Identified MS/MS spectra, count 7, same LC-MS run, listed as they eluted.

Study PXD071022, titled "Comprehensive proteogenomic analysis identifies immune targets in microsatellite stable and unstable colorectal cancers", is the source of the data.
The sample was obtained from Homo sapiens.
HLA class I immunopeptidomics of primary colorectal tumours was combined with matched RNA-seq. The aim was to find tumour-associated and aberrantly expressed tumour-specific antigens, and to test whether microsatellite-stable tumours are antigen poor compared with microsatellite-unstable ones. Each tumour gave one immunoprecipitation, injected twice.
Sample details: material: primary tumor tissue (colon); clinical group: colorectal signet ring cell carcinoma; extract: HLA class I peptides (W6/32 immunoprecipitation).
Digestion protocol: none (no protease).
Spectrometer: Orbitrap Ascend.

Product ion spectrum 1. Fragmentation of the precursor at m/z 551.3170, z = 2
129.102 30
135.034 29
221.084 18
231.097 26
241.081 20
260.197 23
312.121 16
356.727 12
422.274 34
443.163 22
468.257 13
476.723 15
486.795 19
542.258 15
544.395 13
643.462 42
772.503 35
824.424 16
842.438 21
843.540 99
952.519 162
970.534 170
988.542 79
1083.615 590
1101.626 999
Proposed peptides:
1) EEAEVRKKL: 99%
Explained intensity: 67%; Backbone bonds with an ion: 7 of 8; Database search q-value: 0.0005; Order not fixed by the main ion series: R6-K7
Matched peaks:
129.102 30 unassigned
135.034 29 unassigned
221.084 18 unassigned
231.097 26 a2
241.081 20 b2-H2O
260.197 23 y2
312.121 16 b3-H2O
356.727 12 unassigned
422.274 34 y7++
443.163 22 unassigned
468.257 13 unassigned
476.723 15 unassigned
486.795 19 y8++
542.258 15 unassigned
544.395 13 y4
643.462 42 y5
772.503 35 y6
824.424 16 b7-H2O
842.438 21 b7
843.540 99 y7
952.519 162 b8-H2O
970.534 170 b8
988.542 79 unassigned
1083.615 590 unassigned
1101.626 999 prec

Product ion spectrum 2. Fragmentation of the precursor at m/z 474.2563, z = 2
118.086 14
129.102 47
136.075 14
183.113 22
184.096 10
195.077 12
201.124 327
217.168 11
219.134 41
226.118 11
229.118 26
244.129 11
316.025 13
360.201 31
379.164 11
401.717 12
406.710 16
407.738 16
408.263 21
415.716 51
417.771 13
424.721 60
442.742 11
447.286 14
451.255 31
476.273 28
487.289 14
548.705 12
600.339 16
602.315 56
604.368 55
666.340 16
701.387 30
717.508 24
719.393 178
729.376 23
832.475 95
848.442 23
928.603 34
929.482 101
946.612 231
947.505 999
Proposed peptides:
1) DLDKKETV: 99%
Explained intensity: 71%; Backbone bonds with an ion: 7 of 7; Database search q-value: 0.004; Order not fixed by the main ion series: none
Matched peaks:
118.086 14 y1
129.102 47 unassigned
136.075 14 unassigned
183.113 22 unassigned
184.096 10 unassigned
195.077 12 unassigned
201.124 327 a2
217.168 11 unassigned
219.134 41 y2
226.118 11 unassigned
229.118 26 b2
244.129 11 unassigned
316.025 13 unassigned
360.201 31 y6++
379.164 11 unassigned
401.717 12 unassigned
406.710 16 b7-H2O++
407.738 16 y7-H2O++
408.263 21 unassigned
415.716 51 b7++
417.771 13 unassigned
424.721 60 unassigned
442.742 11 unassigned
447.286 14 unassigned
451.255 31 unassigned
476.273 28 y4
487.289 14 int(KKET)
548.705 12 unassigned
600.339 16 b5
602.315 56 unassigned
604.368 55 y5
666.340 16 unassigned
701.387 30 y6-H2O
717.508 24 unassigned
719.393 178 y6
729.376 23 b6
832.475 95 y7
848.442 23 unassigned
928.603 34 unassigned
929.482 101 unassigned
946.612 231 unassigned
947.505 999 prec

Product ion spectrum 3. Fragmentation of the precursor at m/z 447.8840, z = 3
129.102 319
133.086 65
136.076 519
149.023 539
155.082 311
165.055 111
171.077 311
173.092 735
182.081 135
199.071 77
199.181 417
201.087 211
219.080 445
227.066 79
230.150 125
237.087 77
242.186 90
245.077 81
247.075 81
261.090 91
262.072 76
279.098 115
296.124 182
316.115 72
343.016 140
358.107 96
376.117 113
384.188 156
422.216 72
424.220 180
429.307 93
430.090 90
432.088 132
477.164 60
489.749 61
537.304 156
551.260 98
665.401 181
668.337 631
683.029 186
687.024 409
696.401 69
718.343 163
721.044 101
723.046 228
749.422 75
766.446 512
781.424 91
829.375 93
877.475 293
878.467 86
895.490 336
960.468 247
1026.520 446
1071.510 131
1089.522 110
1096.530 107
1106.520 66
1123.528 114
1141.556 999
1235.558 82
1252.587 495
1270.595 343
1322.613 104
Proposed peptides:
1) AEDMETKIKNY: 99%
Explained intensity: 55%; Backbone bonds with an ion: 10 of 10; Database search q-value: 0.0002; Order not fixed by the main ion series: none
Matched peaks:
129.102 319 unassigned
133.086 65 unassigned
136.076 519 Imm-Y
149.023 539 unassigned
155.082 311 unassigned
165.055 111 unassigned
171.077 311 unassigned
173.092 735 a2
182.081 135 y1
199.071 77 unassigned
199.181 417 unassigned
201.087 211 b2
219.080 445 int(DM-CO)
227.066 79 int(ED-H2O)
230.150 125 int(TK)
237.087 77 unassigned
242.186 90 int(KI)
245.077 81 int(ED)
247.075 81 int(DM)
261.090 91 int(ME)
262.072 76 unassigned
279.098 115 y2-NH3
296.124 182 y2
316.115 72 b3
343.016 140 unassigned
358.107 96 int(EDM-H2O)
376.117 113 int(EDM)
384.188 156 unassigned
422.216 72 unassigned
424.220 180 y3
429.307 93 unassigned
430.090 90 unassigned
432.088 132 unassigned
477.164 60 int(DMET)
489.749 61 unassigned
537.304 156 y4
551.260 98 unassigned
665.401 181 y5
668.337 631 unassigned
683.029 186 unassigned
687.024 409 unassigned
696.401 69 unassigned
718.343 163 unassigned
721.044 101 unassigned
723.046 228 unassigned
749.422 75 y6-NH3
766.446 512 y6
781.424 91 unassigned
829.375 93 unassigned
877.475 293 y7-H2O
878.467 86 y7-NH3
895.490 336 y7
960.468 247 unassigned
1026.520 446 y8
1071.510 131 unassigned
1089.522 110 unassigned
1096.530 107 unassigned
1106.520 66 unassigned
1123.528 114 unassigned
1141.556 999 y9
1235.558 82 unassigned
1252.587 495 y10-H2O
1270.595 343 y10
1322.613 104 unassigned

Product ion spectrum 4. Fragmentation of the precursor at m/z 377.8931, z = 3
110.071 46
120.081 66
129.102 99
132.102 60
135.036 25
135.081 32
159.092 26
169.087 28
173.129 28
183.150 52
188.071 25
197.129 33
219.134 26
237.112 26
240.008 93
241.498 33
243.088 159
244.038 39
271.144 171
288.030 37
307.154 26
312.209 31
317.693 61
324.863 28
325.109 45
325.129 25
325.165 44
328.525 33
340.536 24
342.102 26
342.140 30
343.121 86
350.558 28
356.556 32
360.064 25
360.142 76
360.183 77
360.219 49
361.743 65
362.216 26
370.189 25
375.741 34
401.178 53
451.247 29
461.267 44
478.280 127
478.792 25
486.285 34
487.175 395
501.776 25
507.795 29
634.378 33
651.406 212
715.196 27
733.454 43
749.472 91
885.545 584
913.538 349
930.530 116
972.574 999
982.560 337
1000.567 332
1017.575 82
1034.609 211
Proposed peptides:
1) PIRQRVYSL: 95%
Explained intensity: 58%; Backbone bonds with an ion: 6 of 8; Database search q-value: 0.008; Order not fixed by the main ion series: R3-R5
Matched peaks:
110.071 46 unassigned
120.081 66 unassigned
129.102 99 unassigned
132.102 60 y1
135.036 25 unassigned
135.081 32 unassigned
159.092 26 unassigned
169.087 28 unassigned
173.129 28 unassigned
183.150 52 a2
188.071 25 unassigned
197.129 33 unassigned
219.134 26 y2
237.112 26 unassigned
240.008 93 unassigned
241.498 33 unassigned
243.088 159 unassigned
244.038 39 unassigned
271.144 171 unassigned
288.030 37 unassigned
307.154 26 unassigned
312.209 31 unassigned
317.693 61 b5-NH3++
324.863 28 unassigned
325.109 45 unassigned
325.129 25 unassigned
325.165 44 unassigned
328.525 33 unassigned
340.536 24 unassigned
342.102 26 unassigned
342.140 30 unassigned
343.121 86 unassigned
350.558 28 unassigned
356.556 32 unassigned
360.064 25 unassigned
360.142 76 unassigned
360.183 77 unassigned
360.219 49 unassigned
361.743 65 unassigned
362.216 26 unassigned
370.189 25 unassigned
375.741 34 b6++
401.178 53 unassigned
451.247 29 unassigned
461.267 44 y7++
478.280 127 b4-NH3
478.792 25 unassigned
486.285 34 unassigned
487.175 395 unassigned
501.776 25 unassigned
507.795 29 unassigned
634.378 33 b5-NH3
651.406 212 b5
715.196 27 unassigned
733.454 43 b6-NH3
749.472 91 unassigned
885.545 584 a7
913.538 349 b7
930.530 116 unassigned
972.574 999 a8
982.560 337 b8-H2O
1000.567 332 b8
1017.575 82 y8-NH3
1034.609 211 y8

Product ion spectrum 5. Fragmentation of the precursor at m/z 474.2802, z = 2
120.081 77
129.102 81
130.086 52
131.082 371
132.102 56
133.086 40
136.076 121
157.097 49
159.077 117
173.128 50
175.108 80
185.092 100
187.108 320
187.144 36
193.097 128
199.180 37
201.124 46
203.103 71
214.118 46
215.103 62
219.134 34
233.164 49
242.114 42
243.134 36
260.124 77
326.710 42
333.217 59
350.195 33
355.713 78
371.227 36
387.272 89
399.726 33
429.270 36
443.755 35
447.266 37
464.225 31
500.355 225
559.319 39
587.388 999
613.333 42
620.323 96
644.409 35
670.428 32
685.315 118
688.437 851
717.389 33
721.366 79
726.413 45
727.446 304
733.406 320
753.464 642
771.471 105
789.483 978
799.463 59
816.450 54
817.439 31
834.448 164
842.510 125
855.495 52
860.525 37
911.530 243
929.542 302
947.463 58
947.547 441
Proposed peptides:
1) SATTSLRVL: 99%
Explained intensity: 55%; Backbone bonds with an ion: 8 of 8; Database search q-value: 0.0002; Order not fixed by the main ion series: none
Matched peaks:
120.081 77 unassigned
129.102 81 unassigned
130.086 52 unassigned
131.082 371 a2
132.102 56 y1
133.086 40 unassigned
136.076 121 unassigned
157.097 49 unassigned
159.077 117 b2
173.128 50 int(SL-CO)
175.108 80 int(TT-CO)
185.092 100 int(TT-H2O)
187.108 320 unassigned
187.144 36 unassigned
193.097 128 unassigned
199.180 37 unassigned
201.124 46 int(SL)
203.103 71 int(TT)
214.118 46 unassigned
215.103 62 unassigned
219.134 34 unassigned
233.164 49 unassigned
242.114 42 b3-H2O
243.134 36 unassigned
260.124 77 b3
326.710 42 unassigned
333.217 59 unassigned
350.195 33 b7-H2O++
355.713 78 unassigned
371.227 36 unassigned
387.272 89 y3
399.726 33 b8-H2O++
429.270 36 unassigned
443.755 35 unassigned
447.266 37 unassigned
464.225 31 unassigned
500.355 225 y4
559.319 39 unassigned
587.388 999 y5
613.333 42 unassigned
620.323 96 unassigned
644.409 35 unassigned
670.428 32 y6-H2O
685.315 118 unassigned
688.437 851 y6
717.389 33 b7
721.366 79 unassigned
726.413 45 unassigned
727.446 304 unassigned
733.406 320 unassigned
753.464 642 unassigned
771.471 105 y7-H2O
789.483 978 y7
799.463 59 unassigned
816.450 54 b8
817.439 31 unassigned
834.448 164 unassigned
842.510 125 y8-H2O
855.495 52 unassigned
860.525 37 y8
911.530 243 unassigned
929.542 302 unassigned
947.463 58 unassigned
947.547 441 prec

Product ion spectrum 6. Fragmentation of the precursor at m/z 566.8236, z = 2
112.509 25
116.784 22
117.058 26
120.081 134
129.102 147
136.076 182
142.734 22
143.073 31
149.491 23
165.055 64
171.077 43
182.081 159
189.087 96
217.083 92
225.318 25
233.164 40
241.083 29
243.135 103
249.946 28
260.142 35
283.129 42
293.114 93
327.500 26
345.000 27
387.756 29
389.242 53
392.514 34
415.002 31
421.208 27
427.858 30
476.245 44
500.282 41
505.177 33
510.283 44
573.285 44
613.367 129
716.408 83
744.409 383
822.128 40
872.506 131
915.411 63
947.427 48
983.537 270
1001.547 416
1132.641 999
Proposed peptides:
1) REITIMKEL: 99%
Explained intensity: 58%; Backbone bonds with an ion: 5 of 8; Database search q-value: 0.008; Order not fixed by the main ion series: R1-T4
Matched peaks:
112.509 25 unassigned
116.784 22 unassigned
117.058 26 unassigned
120.081 134 unassigned
129.102 147 unassigned
136.076 182 unassigned
142.734 22 unassigned
143.073 31 unassigned
149.491 23 unassigned
165.055 64 unassigned
171.077 43 unassigned
182.081 159 unassigned
189.087 96 unassigned
217.083 92 unassigned
225.318 25 unassigned
233.164 40 unassigned
241.083 29 unassigned
243.135 103 y2-H2O
249.946 28 unassigned
260.142 35 unassigned
283.129 42 unassigned
293.114 93 unassigned
327.500 26 unassigned
345.000 27 unassigned
387.756 29 unassigned
389.242 53 y3
392.514 34 unassigned
415.002 31 unassigned
421.208 27 unassigned
427.858 30 unassigned
476.245 44 unassigned
500.282 41 b4
505.177 33 unassigned
510.283 44 unassigned
573.285 44 unassigned
613.367 129 b5
716.408 83 y6-H2O
744.409 383 b6
822.128 40 unassigned
872.506 131 b7
915.411 63 unassigned
947.427 48 unassigned
983.537 270 b8-H2O
1001.547 416 b8
1132.641 999 prec

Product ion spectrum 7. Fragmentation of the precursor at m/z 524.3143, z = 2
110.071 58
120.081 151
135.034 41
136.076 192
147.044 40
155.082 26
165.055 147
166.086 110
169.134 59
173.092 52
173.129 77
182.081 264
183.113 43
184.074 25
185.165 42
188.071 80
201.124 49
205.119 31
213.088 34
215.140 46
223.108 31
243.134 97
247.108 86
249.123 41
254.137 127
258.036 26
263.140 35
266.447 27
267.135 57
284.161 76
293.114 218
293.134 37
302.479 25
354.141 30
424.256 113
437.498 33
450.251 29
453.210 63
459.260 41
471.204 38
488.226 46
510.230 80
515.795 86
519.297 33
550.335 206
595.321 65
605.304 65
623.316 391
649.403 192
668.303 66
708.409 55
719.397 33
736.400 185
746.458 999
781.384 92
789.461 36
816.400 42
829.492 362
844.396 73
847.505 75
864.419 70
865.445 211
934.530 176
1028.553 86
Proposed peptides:
1) LSTPLIRTF: 98%
Explained intensity: 41%; Backbone bonds with an ion: 6 of 8; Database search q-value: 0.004; Order not fixed by the main ion series: L5-R7
Matched peaks:
110.071 58 unassigned
120.081 151 Imm-F
135.034 41 unassigned
136.076 192 unassigned
147.044 40 unassigned
155.082 26 unassigned
165.055 147 unassigned
166.086 110 y1
169.134 59 unassigned
173.092 52 unassigned
173.129 77 a2
182.081 264 unassigned
183.113 43 b2-H2O
184.074 25 unassigned
185.165 42 unassigned
188.071 80 unassigned
201.124 49 b2
205.119 31 unassigned
213.088 34 unassigned
215.140 46 unassigned
223.108 31 unassigned
243.134 97 unassigned
247.108 86 unassigned
249.123 41 y2-H2O
254.137 127 unassigned
258.036 26 unassigned
263.140 35 unassigned
266.447 27 unassigned
267.135 57 y2
284.161 76 b3-H2O
293.114 218 unassigned
293.134 37 unassigned
302.479 25 unassigned
354.141 30 unassigned
424.256 113 y7++
437.498 33 unassigned
450.251 29 unassigned
453.210 63 unassigned
459.260 41 y8-NH3++
471.204 38 unassigned
488.226 46 unassigned
510.230 80 unassigned
515.795 86 prec-NH3++
519.297 33 y4-NH3
550.335 206 unassigned
595.321 65 unassigned
605.304 65 unassigned
623.316 391 unassigned
649.403 192 y5
668.303 66 unassigned
708.409 55 unassigned
719.397 33 unassigned
736.400 185 unassigned
746.458 999 y6
781.384 92 unassigned
789.461 36 unassigned
816.400 42 unassigned
829.492 362 y7-H2O
844.396 73 unassigned
847.505 75 y7
864.419 70 unassigned
865.445 211 unassigned
934.530 176 y8
1028.553 86 unassigned
Looks chimeric with: HTDVGLLEY/2 at m/z 523.76, with y1 182.081, b3 354.141, b4 453.210, b5 510.230, b6 623.316, b7 736.400, b8 865.445